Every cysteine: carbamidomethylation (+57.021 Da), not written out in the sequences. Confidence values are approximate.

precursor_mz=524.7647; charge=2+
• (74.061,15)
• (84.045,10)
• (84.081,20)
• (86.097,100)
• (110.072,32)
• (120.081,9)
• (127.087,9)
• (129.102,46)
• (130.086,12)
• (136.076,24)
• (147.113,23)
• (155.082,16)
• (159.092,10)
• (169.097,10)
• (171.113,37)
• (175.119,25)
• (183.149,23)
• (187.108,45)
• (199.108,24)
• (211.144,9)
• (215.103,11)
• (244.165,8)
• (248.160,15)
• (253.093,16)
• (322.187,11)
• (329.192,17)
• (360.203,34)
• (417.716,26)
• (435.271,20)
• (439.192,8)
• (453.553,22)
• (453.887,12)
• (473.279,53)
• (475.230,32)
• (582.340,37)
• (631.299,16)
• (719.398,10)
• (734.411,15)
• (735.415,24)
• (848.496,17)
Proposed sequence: VDDHFLFR (confidence 0.99)
Modified residues: none
Molecular formula: C49H69N13O13
Matched intensity: 45%
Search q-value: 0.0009
Measured neutral mass: 1047.515 Da
Cleavage: one end was not made by the enzyme
Fragment matches: {"175.119": "y1", "322.187": "y2", "435.271": "y3", "582.340": "y4", "719.398": "y5", "360.203": "y5++", "417.716": "y6++", "475.230": "y7++", "215.103": "b2", "187.108": "a2", "253.093": "int DH", "86.097": "immonium L/I", "110.072": "immonium H", "120.081": "immonium F"}

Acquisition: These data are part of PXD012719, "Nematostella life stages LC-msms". Sample from Nematostella vectensis. Peptides were produced with trypsin as the protease. MS instrument: Q Exactive | fragmentation: HCD.